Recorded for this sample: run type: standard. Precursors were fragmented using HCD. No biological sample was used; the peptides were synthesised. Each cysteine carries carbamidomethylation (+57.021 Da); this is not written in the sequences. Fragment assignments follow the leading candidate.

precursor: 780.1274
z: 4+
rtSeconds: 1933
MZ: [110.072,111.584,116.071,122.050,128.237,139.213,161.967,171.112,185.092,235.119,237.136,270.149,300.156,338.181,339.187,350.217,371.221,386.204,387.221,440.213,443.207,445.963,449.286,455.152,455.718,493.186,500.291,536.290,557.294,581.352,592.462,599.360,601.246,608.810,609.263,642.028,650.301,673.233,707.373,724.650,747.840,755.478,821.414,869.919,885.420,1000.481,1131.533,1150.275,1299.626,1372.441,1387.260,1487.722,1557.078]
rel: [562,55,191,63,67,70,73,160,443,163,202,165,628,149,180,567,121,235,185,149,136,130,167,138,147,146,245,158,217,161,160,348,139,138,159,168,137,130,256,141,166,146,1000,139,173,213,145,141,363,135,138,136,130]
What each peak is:
821.414	b7
300.156	y3
350.217	b3
110.072	Imm-H
185.092	y2-H2O
1299.626	y12
707.373	b6
237.136	int HV
116.071	y1
885.420	y16 2+
449.286	b4
235.119	int PH
536.290	y5
440.213	y8 2+
608.810	b11-H2O 2+
Putative peptide: VIHVEENPTSQNNDIQPHSVVEDVHPSP
Confidence: probable, 90%
Mods: none; Share of listed intensity explained: 47%; Residues whose order the peaks leave open: V1-H3, P8-N12, N13-Q16, P17-V20, V21-D23, V24-H25, P26-S27